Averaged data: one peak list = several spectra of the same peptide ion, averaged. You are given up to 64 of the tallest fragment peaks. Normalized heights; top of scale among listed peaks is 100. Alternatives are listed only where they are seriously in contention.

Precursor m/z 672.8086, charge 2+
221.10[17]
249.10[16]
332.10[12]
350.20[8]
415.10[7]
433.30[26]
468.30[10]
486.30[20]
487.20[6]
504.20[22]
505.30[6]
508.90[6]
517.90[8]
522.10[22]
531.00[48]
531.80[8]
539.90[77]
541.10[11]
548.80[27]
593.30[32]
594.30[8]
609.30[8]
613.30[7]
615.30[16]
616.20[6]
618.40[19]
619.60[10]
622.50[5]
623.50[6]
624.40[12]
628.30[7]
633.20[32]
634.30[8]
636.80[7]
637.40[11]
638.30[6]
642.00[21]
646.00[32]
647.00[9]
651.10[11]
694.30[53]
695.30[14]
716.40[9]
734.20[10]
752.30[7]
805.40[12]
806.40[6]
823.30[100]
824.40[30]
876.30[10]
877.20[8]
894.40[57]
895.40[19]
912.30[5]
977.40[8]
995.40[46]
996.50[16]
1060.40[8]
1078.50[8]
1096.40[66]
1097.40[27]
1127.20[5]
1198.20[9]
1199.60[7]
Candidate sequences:
1. TFTTAETC(cam)TNAK	high, 99%
Modified residues: carbamidomethylation on C8; Explained intensity: 68%; Protein match: Glucose-6-phosphate isomerase (pgi1, P78917); Residues: 217-228; Stretches of unproven order: T9-K12
Matched peaks: 221.10 -> a2; 249.10 -> b2; 332.10 -> b3-H2O or y3; 350.20 -> b3; 433.30 -> y4; 504.20 -> b5-H2O; 505.30 -> b5-H2O 13C; 522.10 -> b5; 539.90 -> y10-H2O 2+; 548.80 -> y10 2+; 593.30 -> y5; 594.30 -> y5 13C; 613.30 -> y11-H2O 2+; 622.50 -> y11 2+; 633.20 -> b6-H2O; 694.30 -> y6; 695.30 -> y6 13C; 752.30 -> b7; 805.40 -> y7-H2O; 823.30 -> y7; 824.40 -> y7 13C; 876.30 -> y8-H2O; 894.40 -> y8; 895.40 -> y8 13C; 912.30 -> b8; 977.40 -> y9-H2O; 995.40 -> y9; 996.50 -> y9 13C; 1078.50 -> y10-H2O; 1096.40 -> y10; 1097.40 -> y10 13C

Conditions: Species of origin: Schizosaccharomyces pombe. Dissociation method: CID. Low-resolution MS/MS; allow 0.5 m/z on fragment masses.